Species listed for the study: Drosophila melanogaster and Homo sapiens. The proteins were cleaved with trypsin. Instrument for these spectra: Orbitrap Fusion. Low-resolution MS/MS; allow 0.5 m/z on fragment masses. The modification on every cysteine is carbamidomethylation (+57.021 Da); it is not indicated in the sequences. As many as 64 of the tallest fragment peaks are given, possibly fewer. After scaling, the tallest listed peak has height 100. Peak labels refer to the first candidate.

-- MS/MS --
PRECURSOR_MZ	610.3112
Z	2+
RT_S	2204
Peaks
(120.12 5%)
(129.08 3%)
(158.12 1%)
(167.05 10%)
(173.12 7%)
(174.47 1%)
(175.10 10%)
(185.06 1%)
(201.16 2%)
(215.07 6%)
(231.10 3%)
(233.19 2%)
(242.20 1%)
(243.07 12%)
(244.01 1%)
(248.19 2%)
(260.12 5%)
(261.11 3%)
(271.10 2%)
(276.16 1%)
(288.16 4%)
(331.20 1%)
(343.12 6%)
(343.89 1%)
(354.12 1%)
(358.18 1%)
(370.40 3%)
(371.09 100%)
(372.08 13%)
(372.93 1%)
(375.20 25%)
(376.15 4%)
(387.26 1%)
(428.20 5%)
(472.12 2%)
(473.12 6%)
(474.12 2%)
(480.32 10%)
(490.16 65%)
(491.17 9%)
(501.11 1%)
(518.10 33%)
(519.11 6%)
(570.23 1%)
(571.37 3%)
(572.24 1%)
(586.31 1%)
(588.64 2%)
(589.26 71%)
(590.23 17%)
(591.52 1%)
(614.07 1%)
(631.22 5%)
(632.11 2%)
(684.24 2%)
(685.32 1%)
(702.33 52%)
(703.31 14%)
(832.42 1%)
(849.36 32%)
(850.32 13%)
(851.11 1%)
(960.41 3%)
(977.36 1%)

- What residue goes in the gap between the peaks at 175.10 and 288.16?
  Taking the difference yields 113.06, in agreement with leucine or isoleucine (L/I), residue mass 113.08.

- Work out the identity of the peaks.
  371.09  b(3)
589.26  y(5)
490.16  y(4)
702.33  y(6)
518.10  b(4)
849.36  y(7)
375.20  y(3)
590.23  y(5) isotope
703.31  y(6) isotope
372.08  b(3) isotope
850.32  y(7) isotope
243.07  b(2)
480.32  y(8)-H2O++
175.10  y(1)
491.17  y(4) isotope
519.11  b(4) isotope
215.07  a(2)
473.12  y(4)-NH3
343.12  a(3)
631.22  b(5)
120.12  Imm-F
376.15  y(3) isotope
288.16  y(2)
960.41  y(8)-NH3
571.37  y(5)-H2O
632.11  b(5) isotope
474.12  y(4)-NH3 isotope

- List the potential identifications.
    (pyro)-QMQFLVDSIR [0.99]

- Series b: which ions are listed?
  b2, b3, b4 and b5.

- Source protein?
  Transcription factor Adf-1 (Adf1, P05552, Drosophila melanogaster), residues 95 to 104.

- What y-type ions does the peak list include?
  y1, y2, y3, y4, y5, y6 and y7.

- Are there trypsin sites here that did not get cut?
  No missed cleavages.